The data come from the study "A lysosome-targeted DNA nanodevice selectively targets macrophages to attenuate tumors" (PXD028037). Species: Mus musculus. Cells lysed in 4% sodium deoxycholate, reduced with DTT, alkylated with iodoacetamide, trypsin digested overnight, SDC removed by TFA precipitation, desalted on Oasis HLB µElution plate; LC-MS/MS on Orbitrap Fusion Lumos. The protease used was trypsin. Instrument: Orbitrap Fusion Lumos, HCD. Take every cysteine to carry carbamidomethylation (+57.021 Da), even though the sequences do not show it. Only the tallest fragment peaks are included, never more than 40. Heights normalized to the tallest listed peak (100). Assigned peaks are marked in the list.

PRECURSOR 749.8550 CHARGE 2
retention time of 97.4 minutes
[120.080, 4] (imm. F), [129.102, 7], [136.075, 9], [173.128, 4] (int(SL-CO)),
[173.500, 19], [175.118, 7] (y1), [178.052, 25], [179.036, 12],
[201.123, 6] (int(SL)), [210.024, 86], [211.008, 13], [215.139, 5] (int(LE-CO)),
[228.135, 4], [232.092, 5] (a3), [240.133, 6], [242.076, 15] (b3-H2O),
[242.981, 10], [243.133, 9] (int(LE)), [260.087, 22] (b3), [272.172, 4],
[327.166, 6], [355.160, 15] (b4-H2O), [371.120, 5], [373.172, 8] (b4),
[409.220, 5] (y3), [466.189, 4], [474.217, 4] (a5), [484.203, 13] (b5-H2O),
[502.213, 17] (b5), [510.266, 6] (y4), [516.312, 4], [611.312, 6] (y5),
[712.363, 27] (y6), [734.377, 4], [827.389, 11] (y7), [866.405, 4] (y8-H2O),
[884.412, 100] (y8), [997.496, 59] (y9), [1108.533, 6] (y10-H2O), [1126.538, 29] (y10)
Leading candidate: DGSLEIGDTTTFSR
Est. probability: 0.99
Elemental formula: C62H99N17O26
Intensity explained: 64%
Measured neutral mass: 1497.695 Da